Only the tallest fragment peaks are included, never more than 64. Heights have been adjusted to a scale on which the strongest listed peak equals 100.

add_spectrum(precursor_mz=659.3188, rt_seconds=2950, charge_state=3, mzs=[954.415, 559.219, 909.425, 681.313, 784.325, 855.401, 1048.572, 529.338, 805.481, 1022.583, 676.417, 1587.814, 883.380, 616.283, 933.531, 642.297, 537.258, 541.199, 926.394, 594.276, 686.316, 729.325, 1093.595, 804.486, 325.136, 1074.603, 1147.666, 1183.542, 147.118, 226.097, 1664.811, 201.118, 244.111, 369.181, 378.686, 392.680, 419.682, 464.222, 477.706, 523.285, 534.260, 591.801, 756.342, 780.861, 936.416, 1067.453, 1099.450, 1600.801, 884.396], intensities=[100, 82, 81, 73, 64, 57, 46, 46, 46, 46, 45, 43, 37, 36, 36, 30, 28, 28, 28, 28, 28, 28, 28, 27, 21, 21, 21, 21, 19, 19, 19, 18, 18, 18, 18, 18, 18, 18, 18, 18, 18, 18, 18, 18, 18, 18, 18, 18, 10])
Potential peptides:
1. GDRDDGPAVAIDLSGFNEK [0.90]
Modified residues: none
Precursor mass error: +3.2 ppm
Share of listed intensity explained: 37%
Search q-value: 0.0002
Peak identities:
477.706  b10²⁺
534.260  b11²⁺
537.258  y4
541.199  b5-H2O
559.219  b5
594.276  y5
681.313  y6
784.325  b8
883.380  b9
909.425  y8
936.416  b10-H2O
954.415  b10

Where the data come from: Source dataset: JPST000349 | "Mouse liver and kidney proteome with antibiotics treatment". Sample source (organism): Mus musculus. Experimental condition: material: kidney. The peptides come from proteins digested with trypsin. Recorded on TripleTOF 5600.